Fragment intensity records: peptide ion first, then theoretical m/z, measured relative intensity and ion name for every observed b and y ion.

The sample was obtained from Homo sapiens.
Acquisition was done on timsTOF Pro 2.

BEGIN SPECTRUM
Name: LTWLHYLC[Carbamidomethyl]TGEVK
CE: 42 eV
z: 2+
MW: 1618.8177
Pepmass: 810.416
m/z,intensité,attribution
401.218,100,b3
533.293,40,y5
651.361,30,b5
693.324,89,y6
806.408,27,y7
814.425,38,b6
927.509,37,b7
969.471,34,y8
1106.530,41,y9
1219.614,23,y10
END SPECTRUM

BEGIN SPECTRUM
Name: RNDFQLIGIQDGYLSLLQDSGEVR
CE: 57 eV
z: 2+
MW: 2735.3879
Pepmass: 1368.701
m/z,intensité,attribution
386.178,91,b3
547.283,92,y5
662.310,100,y6
774.389,70,b6
887.473,75,b7
1103.569,86,y10
1300.664,97,b11
1436.738,38,y13
END SPECTRUM

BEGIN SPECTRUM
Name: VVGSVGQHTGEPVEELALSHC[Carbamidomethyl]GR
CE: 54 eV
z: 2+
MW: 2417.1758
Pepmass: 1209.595
m/z,intensité,attribution
764.405,87,b8
913.467,100,y8
1042.510,82,y9
1051.517,58,b11
1247.638,58,b13
END SPECTRUM

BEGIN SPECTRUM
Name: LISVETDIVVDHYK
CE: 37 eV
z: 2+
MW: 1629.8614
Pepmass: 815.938
m/z,intensité,attribution
227.175,67,b2
314.207,85,b3
413.276,66,b4
447.235,82,y3
542.318,39,b5
562.262,63,y4
661.330,37,y5
758.393,68,b7
760.399,44,y6
871.477,32,b8
873.483,100,y7
970.546,34,b9
988.510,36,y8
1089.557,82,y9
1184.641,58,b11
1218.600,62,y10
1317.668,38,y11
1321.700,44,b12
1404.701,64,y12
END SPECTRUM

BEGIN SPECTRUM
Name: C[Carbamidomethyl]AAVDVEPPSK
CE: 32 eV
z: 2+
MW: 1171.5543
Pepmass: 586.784
m/z,intensité,attribution
303.112,55,b3
428.250,100,y4
771.388,59,y7
870.457,39,y8
941.494,19,y9
END SPECTRUM

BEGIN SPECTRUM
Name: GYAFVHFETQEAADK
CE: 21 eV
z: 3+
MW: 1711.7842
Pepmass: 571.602
m/z,intensité,attribution
221.092,17,b2
292.129,21,b3
333.177,13,y3
439.198,24,b4
533.257,13,y5
538.266,11,b5
588.270,16,y10^2
590.775,18,b10^2
637.804,52,y11^2
655.296,15,b11^2
661.315,5,y6
711.338,27,y12^2
746.857,100,y13^2
762.363,16,y7
822.393,11,b7
891.405,10,y8
1038.474,10,y9
1052.484,12,b9
END SPECTRUM

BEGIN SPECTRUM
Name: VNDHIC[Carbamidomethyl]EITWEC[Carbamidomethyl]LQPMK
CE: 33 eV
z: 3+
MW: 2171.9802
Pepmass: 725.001
m/z,intensité,attribution
278.153,41,y2
370.163,75,b6^2
375.206,100,y3
434.685,83,b7^2
453.215,66,y7^2
466.204,40,b4
503.265,27,y4
541.750,59,b9^2
546.254,4,y8^2
579.289,32,b5
616.349,30,y5
653.320,29,y10^2
699.311,63,b11^2
739.319,19,b6
776.379,56,y6
868.362,78,b7
905.422,35,y7
981.446,63,b8
1082.494,27,b9
1091.501,45,y8
1192.549,13,y9
1268.573,13,b10
END SPECTRUM

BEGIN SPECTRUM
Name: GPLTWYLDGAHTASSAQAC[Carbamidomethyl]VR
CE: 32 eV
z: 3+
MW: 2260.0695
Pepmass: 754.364
m/z,intensité,attribution
369.213,47,b4
505.255,37,y4
606.296,100,b11^2
633.314,37,y5
692.338,51,b13^2
704.351,36,y6
715.826,37,y14^2
735.854,50,b14^2
772.368,48,y15^2
779.370,16,b15^2
791.383,22,y7
853.899,97,y16^2
878.415,18,y8
946.467,17,b8
946.939,62,y17^2
949.452,36,y9
997.463,43,y18^2
1050.500,40,y10
1054.005,34,y19^2
1315.617,52,y13
END SPECTRUM

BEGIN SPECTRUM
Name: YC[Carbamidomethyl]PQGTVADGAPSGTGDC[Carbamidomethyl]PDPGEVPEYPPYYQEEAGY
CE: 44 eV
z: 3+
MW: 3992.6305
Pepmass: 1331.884
m/z,intensité,attribution
439.182,75,y4
549.213,90,b4
568.225,75,y5
859.347,74,y7
877.387,61,b8
1120.473,100,b11
1216.516,44,y10
1217.526,48,b12
1379.579,52,y11
1605.674,46,y13
END SPECTRUM

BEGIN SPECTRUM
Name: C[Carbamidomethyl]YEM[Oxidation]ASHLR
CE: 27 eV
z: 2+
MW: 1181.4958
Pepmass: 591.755
m/z,intensité,attribution
512.294,68,y4
583.331,100,y5
730.366,68,y6
758.248,61,b6
859.409,59,y7
895.307,89,b7
END SPECTRUM